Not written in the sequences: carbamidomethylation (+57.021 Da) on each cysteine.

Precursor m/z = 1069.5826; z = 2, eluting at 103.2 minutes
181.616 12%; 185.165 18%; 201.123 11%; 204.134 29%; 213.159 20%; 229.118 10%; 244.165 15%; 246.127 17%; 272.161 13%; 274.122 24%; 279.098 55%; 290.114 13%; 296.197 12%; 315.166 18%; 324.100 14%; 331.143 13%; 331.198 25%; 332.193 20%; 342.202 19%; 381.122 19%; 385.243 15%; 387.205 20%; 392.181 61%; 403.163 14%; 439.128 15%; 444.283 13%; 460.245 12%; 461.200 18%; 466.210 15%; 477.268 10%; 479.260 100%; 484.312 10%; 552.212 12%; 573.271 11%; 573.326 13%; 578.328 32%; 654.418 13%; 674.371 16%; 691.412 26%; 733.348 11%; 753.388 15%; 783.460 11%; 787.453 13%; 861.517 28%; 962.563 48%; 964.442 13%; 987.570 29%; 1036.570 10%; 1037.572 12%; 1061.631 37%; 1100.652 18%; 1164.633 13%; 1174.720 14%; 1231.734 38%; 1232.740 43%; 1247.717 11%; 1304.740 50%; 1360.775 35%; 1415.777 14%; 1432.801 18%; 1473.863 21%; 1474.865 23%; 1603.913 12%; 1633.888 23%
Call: YDLLCLEGLVTGLLVFQGK - 0.99
Modifications: only the fixed ones | Elemental formula: C99H160N22O28S | Matched intensity: 62% | Backbone bonds with an ion: 15 of 18 | Protein: Phenylalanine--tRNA ligase beta subunit (beta-PheRS, Q9VCA5) | Measured neutral mass: 2137.151 Da
Assignments: 204.13 y2, 332.19 y3, 479.26 y4, 578.33 y5, 691.41 y6, 861.52 y8, 962.56 y9, 1061.63 y10, 1174.72 y11, 1231.73 y12, 1360.78 y13, 1473.86 y14, 1633.89 y15, 279.10 b2, 392.18 b3, 964.44 b8, 315.17 y3-NH3, 185.17 internal LV-CO, 201.12 internal VT, 213.16 internal LV, 229.12 internal DL, 246.13 internal LC-CO, 272.16 internal TGL, 274.12 internal LC, 342.20 internal DLL, 385.24 internal TGLL, 387.21 internal LLC, 403.16 internal CLE, 1232.74 y12 iso1, 1474.87 y14 iso1

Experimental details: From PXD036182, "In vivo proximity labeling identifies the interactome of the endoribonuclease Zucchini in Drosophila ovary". In terms of species, the sample is from Drosophila melanogaster. The sample: material: ovary; extract: streptavidin-enriched biotinylated peptides. The digesting enzyme was trypsin. Spectra from Orbitrap Eclipse, fragmentation method HCD.